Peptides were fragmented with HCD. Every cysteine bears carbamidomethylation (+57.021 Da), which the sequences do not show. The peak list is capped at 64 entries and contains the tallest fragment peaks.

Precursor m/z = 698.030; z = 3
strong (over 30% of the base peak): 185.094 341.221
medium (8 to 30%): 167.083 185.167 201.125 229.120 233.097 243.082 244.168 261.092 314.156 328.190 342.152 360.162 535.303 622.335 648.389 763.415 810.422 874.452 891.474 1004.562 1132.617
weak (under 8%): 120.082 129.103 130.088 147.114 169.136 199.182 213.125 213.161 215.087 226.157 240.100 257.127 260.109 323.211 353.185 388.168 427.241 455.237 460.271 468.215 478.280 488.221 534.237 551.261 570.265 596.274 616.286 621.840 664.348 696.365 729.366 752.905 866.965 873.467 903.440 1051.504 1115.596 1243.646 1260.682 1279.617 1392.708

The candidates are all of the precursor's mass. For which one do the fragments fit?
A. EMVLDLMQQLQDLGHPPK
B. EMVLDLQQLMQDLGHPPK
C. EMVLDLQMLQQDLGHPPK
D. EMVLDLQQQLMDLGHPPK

Candidate A, EMVLDLMQQLQDLGHPPK.

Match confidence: high, 99%
Marked peaks: {"341.22": "y3", "233.10": "a2", "244.17": "y2", "342.15": "b3-H2O", "261.09": "b2", "1004.56": "y9", "648.39": "y6", "328.19": "int(VLD)", "891.47": "y8", "535.30": "y5", "229.12": "int(LD)", "763.42": "y7", "243.08": "b2-H2O", "201.13": "int(LD-CO)", "185.17": "int(VL-CO)", "622.34": "y11-NH3^2", "874.45": "y8-NH3", "360.16": "b3", "810.42": "y14^2", "1132.62": "y10", "323.21": "y3-H2O", "147.11": "y1", "1115.60": "y10-NH3", "696.37": "y12^2", "260.11": "int(MQ)", "226.16": "y2-H2O", "129.10": "y1-H2O", "621.84": "y11-H2O^2", "213.16": "int(VL)", "1243.65": "y11-NH3", "752.91": "y13^2", "388.17": "int(MQQ)", "257.13": "int(QQ)", "1260.68": "y11", "478.28": "y4", "570.27": "b5-H2O", "866.97": "y15^2", "130.09": "y1-NH3", "873.47": "y8-H2O", "460.27": "y4-H2O", "455.24": "b4-H2O", "488.22": "int(DLMQ)"}